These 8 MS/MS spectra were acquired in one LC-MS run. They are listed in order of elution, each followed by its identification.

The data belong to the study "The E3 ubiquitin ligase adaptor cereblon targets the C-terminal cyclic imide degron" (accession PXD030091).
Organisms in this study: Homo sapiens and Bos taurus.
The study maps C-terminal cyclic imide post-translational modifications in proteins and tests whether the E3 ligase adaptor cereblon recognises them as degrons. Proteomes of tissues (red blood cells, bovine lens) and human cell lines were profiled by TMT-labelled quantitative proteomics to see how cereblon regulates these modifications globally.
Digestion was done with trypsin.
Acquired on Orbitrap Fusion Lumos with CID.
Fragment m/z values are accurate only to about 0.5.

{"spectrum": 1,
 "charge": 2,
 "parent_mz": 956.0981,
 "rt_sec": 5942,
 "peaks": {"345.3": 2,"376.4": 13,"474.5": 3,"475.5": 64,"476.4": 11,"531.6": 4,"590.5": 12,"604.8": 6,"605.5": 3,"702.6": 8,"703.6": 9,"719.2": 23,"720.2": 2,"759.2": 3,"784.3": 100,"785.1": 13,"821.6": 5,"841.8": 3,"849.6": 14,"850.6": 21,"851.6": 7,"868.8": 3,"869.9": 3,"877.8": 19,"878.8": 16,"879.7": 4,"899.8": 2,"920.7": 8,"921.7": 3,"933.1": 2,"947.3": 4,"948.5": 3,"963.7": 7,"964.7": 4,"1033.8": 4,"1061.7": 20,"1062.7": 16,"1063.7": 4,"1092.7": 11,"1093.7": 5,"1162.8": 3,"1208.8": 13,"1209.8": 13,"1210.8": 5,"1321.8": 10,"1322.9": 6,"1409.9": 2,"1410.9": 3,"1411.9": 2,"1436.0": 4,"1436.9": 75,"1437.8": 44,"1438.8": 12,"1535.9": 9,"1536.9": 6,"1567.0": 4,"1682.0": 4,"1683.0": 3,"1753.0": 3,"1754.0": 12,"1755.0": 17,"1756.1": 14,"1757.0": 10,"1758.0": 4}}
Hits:
1. [TMT6plex]-DK[TMT6plex]FVIFLDVK[TMT6plex]: very strong, 99%
Mods: a TMT 6/10/11-plex tag on the N-terminus, a TMT 6/10/11-plex tag on K2 and a TMT 6/10/11-plex tag on K10 | Measured neutral mass: 1910.182 Da
Annotation: 345.3: b1, 376.4: y1, 475.5: y2, 476.4: y2 isotope, 590.5: y3, 702.6: b2, 703.6: y4, 719.2: b8 2+, 784.3: y9 2+, 821.6: a3, 849.6: b3, 850.6: y5, 851.6: y5 isotope, 920.7: a4, 947.3: p-H2O 2+, 963.7: y6, 964.7: y6 isotope, 1033.8: a5, 1061.7: b5, 1062.7: y7, 1063.7: y7 isotope, 1208.8: b6, 1209.8: y8, 1210.8: y8 isotope, 1321.8: b7, 1322.9: b7 isotope, 1436.9: b8, 1437.8: b8 isotope, 1535.9: b9, 1536.9: b9 isotope, 1567.0: y9

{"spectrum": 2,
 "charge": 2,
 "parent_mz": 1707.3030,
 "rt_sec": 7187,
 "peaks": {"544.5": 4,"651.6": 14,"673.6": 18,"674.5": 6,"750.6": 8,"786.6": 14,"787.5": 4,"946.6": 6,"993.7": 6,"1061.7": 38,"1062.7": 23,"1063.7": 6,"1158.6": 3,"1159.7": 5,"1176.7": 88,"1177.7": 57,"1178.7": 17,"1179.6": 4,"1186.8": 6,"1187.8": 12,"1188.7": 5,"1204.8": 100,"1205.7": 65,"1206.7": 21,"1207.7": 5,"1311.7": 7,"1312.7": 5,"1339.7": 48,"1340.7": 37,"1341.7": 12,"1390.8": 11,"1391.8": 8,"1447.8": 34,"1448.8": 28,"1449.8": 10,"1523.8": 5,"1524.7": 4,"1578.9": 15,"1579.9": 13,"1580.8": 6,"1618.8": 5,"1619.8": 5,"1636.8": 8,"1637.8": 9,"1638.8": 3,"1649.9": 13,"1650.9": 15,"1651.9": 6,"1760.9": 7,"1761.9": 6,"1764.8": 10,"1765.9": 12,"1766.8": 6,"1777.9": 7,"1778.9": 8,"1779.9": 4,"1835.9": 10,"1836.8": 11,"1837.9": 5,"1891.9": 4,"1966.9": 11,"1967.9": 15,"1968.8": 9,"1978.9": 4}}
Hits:
1. [TMT6plex]-QWEIC[Carbamidomethyl]DDYPSLQAMGWPNNEVGSMK[TMT6plex]: very strong, 99%
Mods: a TMT 6/10/11-plex tag on the N-terminus, carbamidomethylation on C5 and a TMT 6/10/11-plex tag on K25 | Measured neutral mass: 3412.591 Da
Annotation: 544.5: b2, 651.6: y4, 673.6: b3, 674.5: b3 isotope, 750.6: y5, 786.6: b4, 787.5: b4 isotope, 946.6: b5, 993.7: y7, 1061.7: b6, 1062.7: b6 isotope, 1158.6: b7-H2O, 1159.7: b7-NH3, 1176.7: b7, 1177.7: b7 isotope, 1186.8: y9-H2O, 1187.8: y9-NH3, 1188.7: y9-NH3 isotope, 1204.8: y9, 1205.7: y9 isotope, 1311.7: a8, 1339.7: b8, 1340.7: b8 isotope, 1390.8: y10, 1391.8: y10 isotope, 1447.8: y11, 1448.8: y11 isotope, 1523.8: b10, 1524.7: b10 isotope, 1578.9: y12, 1579.9: y12 isotope, 1618.8: b11-H2O, 1636.8: b11, 1637.8: b11 isotope, 1649.9: y13, 1650.9: y13 isotope, 1764.8: b12, 1765.9: b12 isotope, 1777.9: y14, 1778.9: y14 isotope, 1835.9: b13, 1836.8: b13 isotope

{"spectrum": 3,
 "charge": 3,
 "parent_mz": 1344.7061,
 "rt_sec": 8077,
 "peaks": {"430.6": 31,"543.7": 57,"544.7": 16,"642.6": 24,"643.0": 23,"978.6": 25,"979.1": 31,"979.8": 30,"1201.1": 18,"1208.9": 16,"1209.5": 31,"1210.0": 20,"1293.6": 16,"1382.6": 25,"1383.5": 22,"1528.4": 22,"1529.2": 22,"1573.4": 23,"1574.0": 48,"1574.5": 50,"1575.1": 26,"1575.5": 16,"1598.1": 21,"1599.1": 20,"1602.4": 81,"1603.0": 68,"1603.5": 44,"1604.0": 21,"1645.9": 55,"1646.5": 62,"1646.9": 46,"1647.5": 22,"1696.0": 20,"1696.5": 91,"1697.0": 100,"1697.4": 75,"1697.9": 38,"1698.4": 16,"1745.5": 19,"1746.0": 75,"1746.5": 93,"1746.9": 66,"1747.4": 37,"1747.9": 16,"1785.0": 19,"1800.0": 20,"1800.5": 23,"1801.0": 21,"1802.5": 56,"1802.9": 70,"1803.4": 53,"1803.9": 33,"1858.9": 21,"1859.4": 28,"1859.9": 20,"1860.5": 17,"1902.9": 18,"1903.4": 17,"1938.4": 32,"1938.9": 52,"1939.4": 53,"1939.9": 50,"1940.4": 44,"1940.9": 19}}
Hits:
1. [TMT6plex]-SIIVTSGPWVAFEQSNFRGEMFVLEK[TMT6plex]GEYPR: strong, 90%
Mods: a TMT 6/10/11-plex tag on the N-terminus and a TMT 6/10/11-plex tag on K26 | Measured neutral mass: 4031.096 Da
Annotation: 430.6: b2, 543.7: b3, 544.7: b3 isotope, 642.6: b4, 979.1: y6, 1208.9: y18 2+, 1382.6: y21 2+, 1573.4: y24 2+, 1598.1: y11, 1696.0: y27 2+, 1858.9: y30 2+

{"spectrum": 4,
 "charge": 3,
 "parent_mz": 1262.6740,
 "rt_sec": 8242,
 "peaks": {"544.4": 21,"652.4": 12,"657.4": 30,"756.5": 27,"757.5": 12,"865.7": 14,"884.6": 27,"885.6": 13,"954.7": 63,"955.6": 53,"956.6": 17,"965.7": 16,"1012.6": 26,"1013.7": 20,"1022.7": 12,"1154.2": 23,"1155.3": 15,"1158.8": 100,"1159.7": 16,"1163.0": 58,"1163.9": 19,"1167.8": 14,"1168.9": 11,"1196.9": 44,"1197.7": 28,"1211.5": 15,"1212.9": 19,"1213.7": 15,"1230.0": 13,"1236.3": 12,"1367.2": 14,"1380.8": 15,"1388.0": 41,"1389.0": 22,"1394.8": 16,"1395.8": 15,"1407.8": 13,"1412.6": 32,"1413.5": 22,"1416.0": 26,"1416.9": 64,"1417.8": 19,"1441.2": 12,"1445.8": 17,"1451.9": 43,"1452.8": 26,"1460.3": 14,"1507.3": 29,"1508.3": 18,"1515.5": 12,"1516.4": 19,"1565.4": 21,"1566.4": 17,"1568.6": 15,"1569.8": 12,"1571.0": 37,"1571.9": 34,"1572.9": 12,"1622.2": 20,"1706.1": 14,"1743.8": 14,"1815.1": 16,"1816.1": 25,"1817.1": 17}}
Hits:
1. [TMT6plex]-AGSVLVQAGPWVGYEQANC[Carbamidomethyl]K[TMT6plex]GEQFVFEK[TMT6plex]: strong, 90%
Mods: a TMT 6/10/11-plex tag on the N-terminus, carbamidomethylation on C19, a TMT 6/10/11-plex tag on K20 and a TMT 6/10/11-plex tag on K28 | Measured neutral mass: 3785.000 Da
Annotation: 544.4: b4, 652.4: y3, 657.4: b5, 756.5: b6, 757.5: b6 isotope, 865.7: y10 2+, 884.6: b7, 885.6: b7 isotope, 1012.6: b9, 1013.7: b9 isotope, 1163.0: y27 3+, 1196.9: y16 2+, 1380.8: b22 2+, 1388.0: y19 2+, 1394.8: b12, 1395.8: b12 isotope, 1451.9: b13 or y21 2+, 1565.4: y23 2+, 1622.2: y24 2+, 1706.1: b27 2+ or y26-H2O 2+

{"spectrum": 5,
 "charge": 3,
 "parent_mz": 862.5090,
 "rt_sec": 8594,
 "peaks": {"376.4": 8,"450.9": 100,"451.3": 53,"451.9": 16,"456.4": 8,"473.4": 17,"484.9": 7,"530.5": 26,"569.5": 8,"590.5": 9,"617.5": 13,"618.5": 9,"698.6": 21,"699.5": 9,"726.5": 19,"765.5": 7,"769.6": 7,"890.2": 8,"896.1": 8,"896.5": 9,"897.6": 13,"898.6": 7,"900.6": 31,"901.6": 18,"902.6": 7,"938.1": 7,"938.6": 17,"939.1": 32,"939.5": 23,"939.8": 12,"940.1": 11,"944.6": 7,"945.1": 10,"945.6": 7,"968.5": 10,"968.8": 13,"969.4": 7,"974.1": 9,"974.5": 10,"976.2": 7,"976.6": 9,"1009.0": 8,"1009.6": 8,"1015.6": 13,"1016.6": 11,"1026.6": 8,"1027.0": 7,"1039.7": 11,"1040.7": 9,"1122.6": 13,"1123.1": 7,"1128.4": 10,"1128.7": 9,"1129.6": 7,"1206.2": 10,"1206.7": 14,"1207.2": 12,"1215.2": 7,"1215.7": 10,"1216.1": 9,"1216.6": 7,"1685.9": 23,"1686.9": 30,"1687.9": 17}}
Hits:
1. [TMT6plex]-LLLEAQAATGFLLDPVK[TMT6plex]GDR: very strong, 99%
Mods: a TMT 6/10/11-plex tag on the N-terminus and a TMT 6/10/11-plex tag on K17 | Measured neutral mass: 2584.505 Da
Annotation: 450.9: y6 2+, 456.4: b2, 484.9: b7 2+, 569.5: b3, 590.5: b10-H2O 2+, 698.6: b4, 699.5: b4 isotope, 769.6: b5, 897.6: b6, 898.6: b6 isotope, 900.6: y6, 901.6: y6 isotope, 944.6: y16 2+, 968.5: b7, 1009.0: y17 2+, 1015.6: y7, 1039.7: b8, 1122.6: y19 2+ or b9-H2O, 1128.7: y8, 1129.6: y8 isotope, 1206.7: b19 2+, 1685.9: b14, 1686.9: b14 isotope

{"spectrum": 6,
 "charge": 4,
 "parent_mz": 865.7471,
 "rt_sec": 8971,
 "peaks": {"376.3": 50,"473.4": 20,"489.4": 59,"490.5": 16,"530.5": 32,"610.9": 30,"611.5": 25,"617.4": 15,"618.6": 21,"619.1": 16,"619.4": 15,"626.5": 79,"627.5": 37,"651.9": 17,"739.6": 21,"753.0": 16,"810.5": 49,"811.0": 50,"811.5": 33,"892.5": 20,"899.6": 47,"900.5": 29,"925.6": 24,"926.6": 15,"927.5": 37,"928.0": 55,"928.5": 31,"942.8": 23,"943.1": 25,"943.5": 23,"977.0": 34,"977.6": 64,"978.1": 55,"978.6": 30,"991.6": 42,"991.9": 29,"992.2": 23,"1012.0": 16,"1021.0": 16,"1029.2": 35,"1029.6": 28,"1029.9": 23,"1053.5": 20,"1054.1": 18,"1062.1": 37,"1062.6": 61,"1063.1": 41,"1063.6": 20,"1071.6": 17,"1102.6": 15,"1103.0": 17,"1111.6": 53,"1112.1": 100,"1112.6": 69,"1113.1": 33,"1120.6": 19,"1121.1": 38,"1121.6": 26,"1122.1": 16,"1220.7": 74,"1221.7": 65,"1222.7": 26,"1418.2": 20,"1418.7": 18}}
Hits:
1. [TMT6plex]-GAEILADTFK[TMT6plex]DYAVSTVPVVDALHLK[TMT6plex]: very strong, 99%
Mods: a TMT 6/10/11-plex tag on the N-terminus, a TMT 6/10/11-plex tag on K10 and a TMT 6/10/11-plex tag on K26 | Measured neutral mass: 3458.959 Da
Annotation: 376.3: y1, 489.4: y2, 490.5: y2 isotope, 610.9: y9 2+, 626.5: y3, 627.5: y3 isotope, 739.6: y4, 753.0: b10 2+, 810.5: y5, 899.6: b7, 900.5: b7 isotope, 925.6: y6, 926.6: y6 isotope, 928.0: b13 2+, 977.0: b14 2+, 991.6: b24 3+, 992.2: y23 3+, 1021.0: b15 2+, 1071.6: b16 2+, 1121.1: b17 2+, 1220.7: y9, 1221.7: y9 isotope, 1418.2: b23 2+

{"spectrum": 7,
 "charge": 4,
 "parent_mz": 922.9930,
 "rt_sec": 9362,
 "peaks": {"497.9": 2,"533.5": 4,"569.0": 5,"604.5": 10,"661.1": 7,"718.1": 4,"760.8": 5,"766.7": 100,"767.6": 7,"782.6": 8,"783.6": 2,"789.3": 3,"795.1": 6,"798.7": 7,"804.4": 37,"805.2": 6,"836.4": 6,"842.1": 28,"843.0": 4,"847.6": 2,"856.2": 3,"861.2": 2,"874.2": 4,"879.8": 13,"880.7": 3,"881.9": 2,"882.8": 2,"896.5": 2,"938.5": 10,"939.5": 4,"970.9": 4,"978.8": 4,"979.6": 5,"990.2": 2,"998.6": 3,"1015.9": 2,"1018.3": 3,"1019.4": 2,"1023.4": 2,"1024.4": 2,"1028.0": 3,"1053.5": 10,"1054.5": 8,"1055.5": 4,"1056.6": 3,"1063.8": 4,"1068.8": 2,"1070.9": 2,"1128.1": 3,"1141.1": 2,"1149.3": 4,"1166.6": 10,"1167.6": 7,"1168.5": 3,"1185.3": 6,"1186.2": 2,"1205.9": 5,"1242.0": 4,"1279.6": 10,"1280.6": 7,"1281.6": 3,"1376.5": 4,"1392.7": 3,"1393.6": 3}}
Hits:
1. [TMT6plex]-GHTGIGELAAALNEFDNK[TMT6plex]IILDPMTFSEAR: very strong, 99%
Mods: a TMT 6/10/11-plex tag on the N-terminus and a TMT 6/10/11-plex tag on K18 | Measured neutral mass: 3687.943 Da
Annotation: 604.5: b11 2+, 766.7: b18 3+, 804.4: b19 3+, 842.1: b20 3+, 879.8: b21 3+, 938.5: y8, 939.5: y8 isotope, 990.2: y15 2+, 1053.5: y9, 1054.5: y9 isotope, 1128.1: y17 2+, 1166.6: y10, 1167.6: y10 isotope, 1185.3: y18 2+, 1279.6: y11, 1280.6: y11 isotope, 1392.7: y12, 1393.6: y12 isotope

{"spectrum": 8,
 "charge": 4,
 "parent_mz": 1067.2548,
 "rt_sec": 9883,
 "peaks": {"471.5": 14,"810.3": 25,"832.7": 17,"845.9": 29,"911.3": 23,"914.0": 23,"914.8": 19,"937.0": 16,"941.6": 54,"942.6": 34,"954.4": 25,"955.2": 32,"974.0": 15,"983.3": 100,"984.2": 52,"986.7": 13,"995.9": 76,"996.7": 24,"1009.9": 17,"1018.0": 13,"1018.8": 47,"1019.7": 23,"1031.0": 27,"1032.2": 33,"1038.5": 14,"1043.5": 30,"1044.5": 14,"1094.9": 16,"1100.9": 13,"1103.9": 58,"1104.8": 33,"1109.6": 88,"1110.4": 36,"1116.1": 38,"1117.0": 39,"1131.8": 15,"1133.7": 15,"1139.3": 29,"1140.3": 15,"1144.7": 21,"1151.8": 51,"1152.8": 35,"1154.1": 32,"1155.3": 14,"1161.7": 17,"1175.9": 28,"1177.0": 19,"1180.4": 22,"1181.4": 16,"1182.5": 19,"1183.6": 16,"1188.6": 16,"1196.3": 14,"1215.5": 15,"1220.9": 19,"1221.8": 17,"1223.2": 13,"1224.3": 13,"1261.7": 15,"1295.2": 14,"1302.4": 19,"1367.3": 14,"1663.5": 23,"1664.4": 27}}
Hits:
1. [TMT6plex]-WDIDTSWQC[Carbamidomethyl]LEYYAGLAGSMAGEHIQLPGGSFGYTR: strong, 90%
Mods: a TMT 6/10/11-plex tag on the N-terminus and carbamidomethylation on C9 | Measured neutral mass: 4264.990 Da
Annotation: 471.5: y9 2+, 941.6: y9, 942.6: y9 isotope, 954.4: y18 2+, 974.0: y19-H2O 2+, 983.3: y19 2+, 1018.8: y20 2+, 1103.9: y22 2+, 1139.3: y23 2+, 1151.8: b17 2+, 1180.4: b18 2+, 1182.5: y11, 1183.6: y11 isotope, 1220.9: y24 2+, 1261.7: b8, 1302.4: y25 2+, 1663.5: b27 2+